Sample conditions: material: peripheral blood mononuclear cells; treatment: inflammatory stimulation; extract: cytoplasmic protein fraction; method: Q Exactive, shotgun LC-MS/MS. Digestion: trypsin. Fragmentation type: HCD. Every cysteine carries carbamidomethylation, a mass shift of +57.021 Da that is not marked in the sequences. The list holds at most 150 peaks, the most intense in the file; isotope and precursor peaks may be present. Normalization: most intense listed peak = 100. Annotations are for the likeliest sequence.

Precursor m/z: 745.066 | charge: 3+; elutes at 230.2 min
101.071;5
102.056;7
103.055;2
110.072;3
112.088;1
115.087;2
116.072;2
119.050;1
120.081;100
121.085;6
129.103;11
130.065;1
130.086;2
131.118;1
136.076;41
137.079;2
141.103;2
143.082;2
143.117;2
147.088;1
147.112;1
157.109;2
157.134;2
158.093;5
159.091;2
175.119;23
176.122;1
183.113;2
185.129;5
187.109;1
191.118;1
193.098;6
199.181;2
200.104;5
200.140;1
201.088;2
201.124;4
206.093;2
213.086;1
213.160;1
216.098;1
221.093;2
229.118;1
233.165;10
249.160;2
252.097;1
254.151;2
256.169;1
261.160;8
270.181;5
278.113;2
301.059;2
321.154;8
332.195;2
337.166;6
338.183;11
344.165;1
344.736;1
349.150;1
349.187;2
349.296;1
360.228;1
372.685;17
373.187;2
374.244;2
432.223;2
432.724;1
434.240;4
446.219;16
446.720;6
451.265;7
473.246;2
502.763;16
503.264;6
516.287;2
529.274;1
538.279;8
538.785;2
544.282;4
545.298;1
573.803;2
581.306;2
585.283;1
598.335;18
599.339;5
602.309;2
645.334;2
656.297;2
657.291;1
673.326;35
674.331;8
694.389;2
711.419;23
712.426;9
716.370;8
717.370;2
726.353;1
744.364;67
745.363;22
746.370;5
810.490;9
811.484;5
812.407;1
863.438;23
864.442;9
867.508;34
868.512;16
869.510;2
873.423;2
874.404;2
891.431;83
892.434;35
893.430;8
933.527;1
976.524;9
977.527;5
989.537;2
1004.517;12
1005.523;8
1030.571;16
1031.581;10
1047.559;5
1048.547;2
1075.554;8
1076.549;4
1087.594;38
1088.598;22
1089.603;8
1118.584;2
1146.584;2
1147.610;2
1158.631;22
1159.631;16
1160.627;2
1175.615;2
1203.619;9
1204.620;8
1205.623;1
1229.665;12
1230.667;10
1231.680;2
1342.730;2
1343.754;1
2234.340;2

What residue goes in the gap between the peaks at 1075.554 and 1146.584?
The interval measures 71.030 and matches alanine (A), residue mass 71.037.

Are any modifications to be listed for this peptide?
No, none.

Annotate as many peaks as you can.
175.119 → y1
338.183 → y2
451.265 → y3
598.335 → y4
711.419 → y5
810.490 → y6
867.508 → y7
1030.571 → y8
1087.594 → y9
1158.631 → y10
1229.665 → y11
473.246 → b5
544.282 → b6
673.326 → b7
337.166 → b7(2+)
372.685 → b8(2+)
891.431 → b9
446.219 → b9(2+)
1004.517 → b10
502.763 → b10(2+)
1075.554 → b11
538.279 → b11(2+)
1146.584 → b12
573.803 → b12(2+)
1203.619 → b13
602.309 → b13(2+)
157.109 → y1-H2O
158.093 → y1-NH3
321.154 → y2-NH3
434.240 → y3-NH3
581.306 → y4-NH3
694.389 → y5-NH3
656.297 → b7-NH3
726.353 → b8-H2O
873.423 → b9-H2O
874.404 → b9-NH3
529.274 → b11-H2O(2+)
516.287 → a6
645.334 → a7
863.438 → a9
976.524 → a10
1047.559 → a11
1175.615 → a13
115.087 → int. AA-CO
143.082 → int. AA
157.134 → int. LA-CO
185.129 → int. LA
193.098 → int. GY-CO
200.104 → int. AAG
201.088 → int. AE
213.160 → int. VL
221.093 → int. GY
233.165 → int. FL-CO
261.160 → int. FL
270.181 → int. GVL
278.113 → int. GYG
332.195 → int. AFL
349.150 → int. AGYG
360.228 → int. VLF
374.244 → int. LFL
102.056 → Imm-E
112.088 → Imm-R-NH3
120.081 → Imm-F
136.076 → Imm-Y
121.085 → Imm-F 13C
137.079 → Imm-Y 13C
176.122 → y1 13C
373.187 → b8(2+) 13C
446.720 → b9(2+) 13C
503.264 → b10(2+) 13C
538.785 → b11(2+) 13C
599.339 → y4 13C
674.331 → b7 13C
712.426 → y5 13C
864.442 → a9 13C
868.512 → y7 13C
869.510 → y7 13C2
892.434 → b9 13C
893.430 → b9 13C2
977.527 → a10 13C
1005.523 → b10 13C
1031.581 → y8 13C
1076.549 → b11 13C
1088.598 → y9 13C
1089.603 → y9 13C2
1159.631 → y10 13C
1160.627 → y10 13C2
1204.620 → b13 13C
1205.623 → b13 13C2
1230.667 → y11 13C
1231.680 → y11 13C2

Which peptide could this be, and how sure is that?
RGATSAEAFLAAGYGVLFLYR
Certainty: confident, 99%
Close rivals: n/a

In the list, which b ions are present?
b5, b6, b7, b8, b9, b10, b11, b12 and b13.